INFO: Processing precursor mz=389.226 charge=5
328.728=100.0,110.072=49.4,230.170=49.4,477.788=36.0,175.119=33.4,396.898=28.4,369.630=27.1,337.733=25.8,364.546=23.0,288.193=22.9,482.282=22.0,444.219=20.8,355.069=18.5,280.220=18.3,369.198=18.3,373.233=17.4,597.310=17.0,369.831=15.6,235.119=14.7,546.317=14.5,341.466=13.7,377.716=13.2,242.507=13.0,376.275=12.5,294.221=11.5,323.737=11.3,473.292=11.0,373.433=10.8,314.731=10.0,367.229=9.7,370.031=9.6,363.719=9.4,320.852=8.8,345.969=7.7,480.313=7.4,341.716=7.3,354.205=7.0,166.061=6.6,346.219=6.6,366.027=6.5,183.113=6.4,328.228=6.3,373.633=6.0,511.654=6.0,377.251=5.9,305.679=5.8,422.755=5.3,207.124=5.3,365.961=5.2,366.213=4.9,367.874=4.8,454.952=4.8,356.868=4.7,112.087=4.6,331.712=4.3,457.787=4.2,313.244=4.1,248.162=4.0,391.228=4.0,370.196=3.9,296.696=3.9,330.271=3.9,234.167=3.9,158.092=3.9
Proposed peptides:
- (+229.16)-K(+229.16)S(+79.97)PHK(+229.16)DLGHR, very high
Calculated mass: 1941.0918 Da | Explained intensity: 58% | Cleavages seen: 8 of 9 | Protein match: UBX domain-containing protein 7 (Ubxn7, Q6P5G6) | Organism: Mus musculus | Observed mass: 1941.094 Da | Order taken from the database: G8-H9
Interpreted peaks:
328.728: b2-H3PO4 2+
110.072: immonium H
230.170: cleaved tag
477.788: y6 2+
175.119: y1
396.898: y8 3+
369.630: p-H3PO4 5+
364.546: y7 3+
482.282: y4
369.198: y3
597.310: y5
369.831: p-H3PO4 5+ iso1
235.119: int(PH)
546.317: y7 2+
377.716: b2 2+
294.221: b1 2+
473.292: int(K(+229.16)D)
370.031: p-H3PO4 5+ iso2
377.251: b3-H3PO4 2+
207.124: int(PH-CO)
112.087: immonium R-NH3
158.092: y1-NH3

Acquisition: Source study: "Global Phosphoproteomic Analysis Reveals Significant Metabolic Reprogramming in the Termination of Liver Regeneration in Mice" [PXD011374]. Sample source (organism): Mus musculus. Sample details: material: liver; extract: phosphopeptides (IMAC enrichment). Proteins were proteolysed with trypsin. For these measurements the instrument was Q Exactive Plus and fragmentation was done by HCD.